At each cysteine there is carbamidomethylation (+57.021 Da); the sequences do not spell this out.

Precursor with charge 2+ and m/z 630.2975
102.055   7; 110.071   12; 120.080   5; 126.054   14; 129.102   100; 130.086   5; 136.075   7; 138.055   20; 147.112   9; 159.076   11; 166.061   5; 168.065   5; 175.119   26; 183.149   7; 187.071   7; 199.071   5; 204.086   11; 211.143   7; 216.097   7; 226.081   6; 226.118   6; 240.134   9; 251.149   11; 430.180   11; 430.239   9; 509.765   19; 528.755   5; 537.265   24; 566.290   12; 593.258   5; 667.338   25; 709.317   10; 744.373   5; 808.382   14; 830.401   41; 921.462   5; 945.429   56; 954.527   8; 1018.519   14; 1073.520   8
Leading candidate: GEKDYTYIDR (confidence 99%)
Modified residues: none
Elemental formula: C55H82N14O20
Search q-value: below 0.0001
From protein: RNA helicase (A0A7M7GA21)
Location: 131-140
Residues whose order the peaks leave open: G1-E2, Y7-D9
Peak assignments:
102.055   7 immonium E; 110.071   12 ?; 120.080   5 ?; 126.054   14 ?; 129.102   100 ?; 130.086   5 ?; 136.075   7 immonium Y; 138.055   20 ?; 147.112   9 ?; 159.076   11 a2; 166.061   5 ?; 168.065   5 ?; 175.119   26 y1; 183.149   7 ?; 187.071   7 b2; 199.071   5 ?; 204.086   11 ?; 211.143   7 ?; 216.097   7 ?; 226.081   6 ?; 226.118   6 ?; 240.134   9 ?; 251.149   11 ?; 430.180   11 ?; 430.239   9 ?; 509.765   19 ?; 528.755   5 y8-NH3(2+); 537.265   24 y8(2+); 566.290   12 y4; 593.258   5 b5; 667.338   25 y5; 709.317   10 ?; 744.373   5 ?; 808.382   14 ?; 830.401   41 y6; 921.462   5 ?; 945.429   56 y7; 954.527   8 ?; 1018.519   14 ?; 1073.520   8 y8

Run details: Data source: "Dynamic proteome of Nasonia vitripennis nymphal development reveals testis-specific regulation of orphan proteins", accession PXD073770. The sample was prepared from Nasonia vitripennis. Enzymatic digestion was performed using trypsin. Instrument for these spectra: Q Exactive HF.